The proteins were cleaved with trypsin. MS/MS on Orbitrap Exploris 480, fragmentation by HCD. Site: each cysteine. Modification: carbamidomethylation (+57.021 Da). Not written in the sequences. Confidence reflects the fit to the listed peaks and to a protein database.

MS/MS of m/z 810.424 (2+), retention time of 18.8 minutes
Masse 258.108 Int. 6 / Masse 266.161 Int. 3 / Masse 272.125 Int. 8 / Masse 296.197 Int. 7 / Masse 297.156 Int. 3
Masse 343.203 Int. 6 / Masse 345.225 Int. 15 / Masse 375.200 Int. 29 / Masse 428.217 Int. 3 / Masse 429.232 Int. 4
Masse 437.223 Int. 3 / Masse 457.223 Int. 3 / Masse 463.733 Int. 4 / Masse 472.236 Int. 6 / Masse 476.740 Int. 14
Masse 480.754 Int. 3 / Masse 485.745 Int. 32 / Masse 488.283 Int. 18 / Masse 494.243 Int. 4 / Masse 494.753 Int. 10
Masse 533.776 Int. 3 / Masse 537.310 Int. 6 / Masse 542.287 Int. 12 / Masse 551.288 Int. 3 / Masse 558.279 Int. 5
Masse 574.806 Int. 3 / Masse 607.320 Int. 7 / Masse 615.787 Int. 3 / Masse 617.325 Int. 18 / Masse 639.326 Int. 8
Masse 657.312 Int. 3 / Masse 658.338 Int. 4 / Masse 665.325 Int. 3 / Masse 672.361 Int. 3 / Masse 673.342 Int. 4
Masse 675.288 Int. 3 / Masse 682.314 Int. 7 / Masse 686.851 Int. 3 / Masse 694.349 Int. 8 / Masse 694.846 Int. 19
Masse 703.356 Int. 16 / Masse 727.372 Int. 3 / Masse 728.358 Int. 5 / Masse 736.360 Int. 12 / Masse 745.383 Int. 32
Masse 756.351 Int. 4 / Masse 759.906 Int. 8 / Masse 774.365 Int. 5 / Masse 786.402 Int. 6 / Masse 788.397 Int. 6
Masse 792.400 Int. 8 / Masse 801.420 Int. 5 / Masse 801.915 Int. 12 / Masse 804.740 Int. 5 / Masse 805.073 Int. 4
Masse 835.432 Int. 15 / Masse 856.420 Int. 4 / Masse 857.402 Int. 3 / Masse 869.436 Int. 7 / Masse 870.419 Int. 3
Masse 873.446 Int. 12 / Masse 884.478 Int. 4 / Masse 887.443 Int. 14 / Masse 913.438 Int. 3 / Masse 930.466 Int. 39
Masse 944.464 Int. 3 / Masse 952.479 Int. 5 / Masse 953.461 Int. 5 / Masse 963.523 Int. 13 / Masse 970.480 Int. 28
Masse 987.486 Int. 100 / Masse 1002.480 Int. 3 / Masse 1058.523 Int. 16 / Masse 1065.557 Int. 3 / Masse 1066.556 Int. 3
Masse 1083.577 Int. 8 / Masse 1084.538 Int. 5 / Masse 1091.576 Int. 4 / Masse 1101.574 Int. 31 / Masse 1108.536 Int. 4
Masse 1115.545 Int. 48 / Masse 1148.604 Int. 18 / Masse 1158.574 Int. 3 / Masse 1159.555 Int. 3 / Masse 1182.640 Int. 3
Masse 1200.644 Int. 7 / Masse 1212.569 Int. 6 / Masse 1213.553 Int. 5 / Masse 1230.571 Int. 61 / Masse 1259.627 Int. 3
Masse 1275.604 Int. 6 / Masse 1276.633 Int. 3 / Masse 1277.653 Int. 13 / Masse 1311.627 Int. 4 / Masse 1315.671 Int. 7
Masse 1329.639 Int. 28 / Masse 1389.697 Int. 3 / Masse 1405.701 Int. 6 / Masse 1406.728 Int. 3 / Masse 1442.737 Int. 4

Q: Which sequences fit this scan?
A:
  TLQEGQKVEFDVAR, almost certain, 98%

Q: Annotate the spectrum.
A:
ion	m/z
b3	343.20
y3	345.23
b4	472.24
y10^2+	574.81
y5	607.32
y11^2+	639.33
b6	657.31
y12-H2O^2+	694.35
y12-NH3^2+	694.85
y12^2+	703.36
y6	736.36
y13^2+	759.91
precursor-H2O^2+	801.42
precursor-NH3^2+	801.92
y7	835.43
b8	884.48
y8	963.52
y9	1091.58
y10	1148.60
y11-H2O	1259.63
b11	1275.60
y11	1277.65
y12	1405.70
Probable second peptide in the scan: ITVDKDNTTIVDGAGGQQEIEAR (3+, m/z 810.74): y3 375.20, b4 429.23, y4 488.28, y5 617.33, y6 745.38, b7 786.40, y7 873.45, b8 887.44, y8 930.47, y9 987.49, y10 1058.52, b10 1101.57, y11 1115.55, b11 1200.64, y12 1230.57, b12 1315.67, y13 1329.64